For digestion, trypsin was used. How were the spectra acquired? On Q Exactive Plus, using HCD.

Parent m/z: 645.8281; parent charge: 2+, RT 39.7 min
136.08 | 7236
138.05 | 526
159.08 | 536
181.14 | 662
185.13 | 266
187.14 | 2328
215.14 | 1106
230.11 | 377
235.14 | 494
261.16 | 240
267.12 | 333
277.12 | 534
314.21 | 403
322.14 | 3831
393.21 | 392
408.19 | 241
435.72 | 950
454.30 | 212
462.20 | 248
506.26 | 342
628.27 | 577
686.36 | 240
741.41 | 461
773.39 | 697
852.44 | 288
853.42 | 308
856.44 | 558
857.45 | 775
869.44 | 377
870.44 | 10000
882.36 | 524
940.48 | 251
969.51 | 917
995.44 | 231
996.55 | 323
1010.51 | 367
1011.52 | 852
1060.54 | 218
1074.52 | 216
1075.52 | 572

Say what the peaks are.
181.14 y1, 686.36 y5, 773.39 y6, 870.44 y7, 435.72 y7++, 969.51 y8, 159.08 b2, 322.14 b3, 852.44 y7-H2O, 462.20 int. PSNY, 136.08 immonium Y

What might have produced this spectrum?
- TGYVPSNYVER(+6.02), probability 0.99

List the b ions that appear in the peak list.
b2 and b3.

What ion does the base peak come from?
What appears at m/z 870.44 is y7, namely the last 7 residues (PSNYVER), charge 1+.